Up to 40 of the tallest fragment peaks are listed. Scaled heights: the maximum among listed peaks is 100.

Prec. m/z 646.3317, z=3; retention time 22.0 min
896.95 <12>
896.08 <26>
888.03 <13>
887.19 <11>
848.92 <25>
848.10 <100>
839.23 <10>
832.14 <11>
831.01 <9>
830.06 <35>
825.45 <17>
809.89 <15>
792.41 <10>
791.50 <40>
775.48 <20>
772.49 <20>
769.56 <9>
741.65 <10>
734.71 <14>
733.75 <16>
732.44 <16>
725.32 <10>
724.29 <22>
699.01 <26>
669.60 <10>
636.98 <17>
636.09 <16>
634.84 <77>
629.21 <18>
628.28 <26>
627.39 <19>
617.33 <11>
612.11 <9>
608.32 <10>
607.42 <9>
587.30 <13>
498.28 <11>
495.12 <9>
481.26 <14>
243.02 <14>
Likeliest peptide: NQLDEGREAVTHLQAQK
Conf.: secure, 99%
Alternatives: nothing close
Modifications: none | Calculated monoisotopic mass: 1935.9763 Da | Precursor mass error: -1.5 ppm | Share of listed intensity explained: 40% | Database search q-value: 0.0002 | Source protein: Filensin (Bfsp1, Q02435) | Residues: 216-232 | Neutral mass: 1935.973 Da
Peak labels: y15++ 848.10, y14++ 791.50, b16++ 896.08, y6+ 724.29, y7+ 825.45, b13++ 732.44, y13++ 733.75, b2+ 243.02, y5+ 587.30, b15++ 832.14, y9++ or b9-H2O++ 498.28, y6+ M+1 725.32, y12++ 669.60, b11++ 607.42

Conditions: Taxonomy: Rattus norvegicus. Sample details: strain: Brown Norway; material: retina. The digest was prepared with trypsin. For these measurements the instrument was LTQ Orbitrap Velos. Low-resolution MS/MS; allow 0.5 m/z on fragment masses.